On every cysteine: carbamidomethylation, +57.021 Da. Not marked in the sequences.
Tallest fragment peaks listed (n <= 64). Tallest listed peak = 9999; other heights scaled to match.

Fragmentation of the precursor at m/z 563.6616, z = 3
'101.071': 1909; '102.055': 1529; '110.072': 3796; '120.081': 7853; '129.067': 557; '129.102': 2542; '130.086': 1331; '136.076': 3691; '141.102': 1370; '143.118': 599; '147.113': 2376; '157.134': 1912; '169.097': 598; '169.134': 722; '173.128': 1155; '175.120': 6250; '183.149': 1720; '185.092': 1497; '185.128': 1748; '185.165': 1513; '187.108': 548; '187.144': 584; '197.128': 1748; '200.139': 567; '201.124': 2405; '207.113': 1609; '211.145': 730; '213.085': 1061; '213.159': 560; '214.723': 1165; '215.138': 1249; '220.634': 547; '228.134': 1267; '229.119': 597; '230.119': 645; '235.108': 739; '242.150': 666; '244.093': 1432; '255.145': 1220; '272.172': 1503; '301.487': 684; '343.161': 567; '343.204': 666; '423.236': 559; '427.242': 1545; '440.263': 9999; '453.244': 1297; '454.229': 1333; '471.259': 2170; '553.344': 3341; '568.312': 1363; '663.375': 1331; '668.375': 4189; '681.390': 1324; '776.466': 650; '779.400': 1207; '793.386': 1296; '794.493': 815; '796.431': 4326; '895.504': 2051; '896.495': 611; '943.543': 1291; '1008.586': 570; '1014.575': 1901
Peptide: QLTQPLLVQDLPAPR - 0.99
Elemental formula: C76H129N21O22; Monoisotopic mass: 1687.9621 Da; Share of listed intensity explained: 59%; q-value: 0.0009; From protein: Enoyl reductase (ER) domain-containing protein (LOC424430, A0A8V0YAM4); Measured neutral mass: 1687.963 Da; Order taken from the database: Q1-L2, P12-A13
What each peak is:
101.071	a1
141.102	int PA-CO
169.097	int PA
175.120	y1
183.149	int PL-CO
185.165	int LV-CO
187.144	int LT-CO
197.128	int LT-H2O
200.139	int VQ-CO
201.124	int DL-CO
211.145	int PL
213.159	int LV
215.138	int LT
220.634	y4++
228.134	int VQ
229.119	int DL
242.150	b2
244.093	int QD
255.145	y2-NH3
272.172	y2
343.161	int VQD
343.204	b3
423.236	y4-NH3
440.263	y4
453.244	b4-H2O
454.229	b4-NH3
471.259	b4
553.344	y5
568.312	b5
663.375	b6-H2O
668.375	y6
681.390	b6
776.466	b7-H2O
779.400	y7-NH3
796.431	y7
895.504	y8
1008.586	y9

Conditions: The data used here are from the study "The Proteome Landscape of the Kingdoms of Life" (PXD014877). The sample: organism: Gallus gallus; fraction: high-pH fraction 7. Proteolysis: trypsin. Fragmentation by HCD; spectra measured on Q Exactive.